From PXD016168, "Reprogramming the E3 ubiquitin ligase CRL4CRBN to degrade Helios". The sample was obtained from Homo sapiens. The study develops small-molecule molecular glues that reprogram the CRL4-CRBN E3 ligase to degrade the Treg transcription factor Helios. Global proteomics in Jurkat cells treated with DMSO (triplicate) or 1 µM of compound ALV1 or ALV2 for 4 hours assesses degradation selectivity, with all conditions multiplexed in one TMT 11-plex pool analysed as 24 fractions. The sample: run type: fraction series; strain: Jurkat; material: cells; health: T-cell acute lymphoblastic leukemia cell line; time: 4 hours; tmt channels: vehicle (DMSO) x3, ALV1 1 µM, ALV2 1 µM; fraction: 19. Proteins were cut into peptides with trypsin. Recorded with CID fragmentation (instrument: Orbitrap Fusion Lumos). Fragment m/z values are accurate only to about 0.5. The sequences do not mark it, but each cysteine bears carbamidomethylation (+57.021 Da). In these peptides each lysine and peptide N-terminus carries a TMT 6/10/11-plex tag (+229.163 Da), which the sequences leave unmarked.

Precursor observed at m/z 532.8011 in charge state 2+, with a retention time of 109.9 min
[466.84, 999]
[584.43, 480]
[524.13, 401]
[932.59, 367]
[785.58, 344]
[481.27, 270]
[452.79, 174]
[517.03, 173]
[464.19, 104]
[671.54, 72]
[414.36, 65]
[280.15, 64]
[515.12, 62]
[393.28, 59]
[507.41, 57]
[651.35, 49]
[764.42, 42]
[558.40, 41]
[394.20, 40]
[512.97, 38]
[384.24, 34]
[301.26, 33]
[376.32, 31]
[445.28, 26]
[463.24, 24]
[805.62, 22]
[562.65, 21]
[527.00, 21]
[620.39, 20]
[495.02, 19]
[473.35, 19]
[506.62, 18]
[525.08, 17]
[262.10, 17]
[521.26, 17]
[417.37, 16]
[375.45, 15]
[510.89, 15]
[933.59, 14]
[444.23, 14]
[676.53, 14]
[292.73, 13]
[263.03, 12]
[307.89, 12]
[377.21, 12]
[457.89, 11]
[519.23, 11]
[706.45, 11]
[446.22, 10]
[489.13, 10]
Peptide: AIGISNFN (0.50) or ALGLSNFN (0.50)
The I/L forms fit the peaks equally well.
Labelled peaks (top candidate): 280.15 (y2), 394.20 (y3), 481.27 (y4), 651.35 (y6), 764.42 (y7), 301.26 (b1), 414.36 (b2), 584.43 (b4), 671.54 (b5), 785.58 (b6), 932.59 (b7), 463.24 (y4-H2O), 464.19 (y4-NH3), 524.13 (p-H2O^2), 933.59 (b7 iso1)